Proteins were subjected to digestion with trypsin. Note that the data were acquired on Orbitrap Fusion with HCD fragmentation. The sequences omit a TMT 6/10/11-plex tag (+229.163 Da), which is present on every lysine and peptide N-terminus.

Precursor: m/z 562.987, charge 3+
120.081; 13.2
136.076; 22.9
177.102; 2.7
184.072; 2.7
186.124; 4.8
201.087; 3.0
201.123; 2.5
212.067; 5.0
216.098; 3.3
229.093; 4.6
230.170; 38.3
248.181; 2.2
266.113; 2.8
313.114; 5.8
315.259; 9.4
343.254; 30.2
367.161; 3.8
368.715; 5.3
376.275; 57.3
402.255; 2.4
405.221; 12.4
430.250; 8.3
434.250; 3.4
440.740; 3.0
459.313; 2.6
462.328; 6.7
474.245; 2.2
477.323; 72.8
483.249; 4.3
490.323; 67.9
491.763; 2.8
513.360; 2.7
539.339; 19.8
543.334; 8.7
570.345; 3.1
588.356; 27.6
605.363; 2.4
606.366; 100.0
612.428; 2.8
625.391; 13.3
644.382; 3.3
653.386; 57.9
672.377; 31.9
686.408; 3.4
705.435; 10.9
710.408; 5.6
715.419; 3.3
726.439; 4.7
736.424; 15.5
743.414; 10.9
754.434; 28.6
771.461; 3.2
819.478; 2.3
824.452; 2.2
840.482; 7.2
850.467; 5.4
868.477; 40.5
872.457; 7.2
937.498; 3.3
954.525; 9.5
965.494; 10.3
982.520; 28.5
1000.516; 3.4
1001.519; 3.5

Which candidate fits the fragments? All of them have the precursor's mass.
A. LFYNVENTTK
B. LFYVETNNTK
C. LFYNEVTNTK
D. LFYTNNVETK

Best fit: D
The b and y ion matches total 5 for A, 5 for B, 5 for C and 11 for D.

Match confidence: high, 99%
Peaks accounted for: imm(F) at 120.081, imm(Y) at 136.076, internal-TN at 216.098, internal-NN at 229.093, cleaved tag at 230.170, a(1)+ at 315.259, b(1)+ at 343.254, y(1)+ at 376.275, y(2)-H2O+ at 459.313, a(2)+ at 462.328, y(2)+ at 477.323, b(2)+ at 490.323, y(3)-H2O+ at 588.356, y(3)+ at 606.366, a(3)+ at 625.391, b(3)+ at 653.386, y(4)+ at 705.435, a(4)+ at 726.439, b(4)-H2O+ at 736.424, b(4)+ at 754.434, y(5)+ at 819.478, a(5)+ at 840.482, b(5)-H2O+ at 850.467, b(5)+ at 868.477, a(6)+ at 954.525, b(6)-NH3+ at 965.494, b(6)+ at 982.520
Further peaks fit a co-eluting peptide: AELEAEAGFYK (3+, m/z 562.64): b(2)+ at 430.250, y(2)+ at 539.339, b(3)+ at 543.334, b(4)+ at 672.377, y(3)+ at 686.408, b(5)+ at 743.414, b(6)+ at 872.457, b(8)+ at 1000.516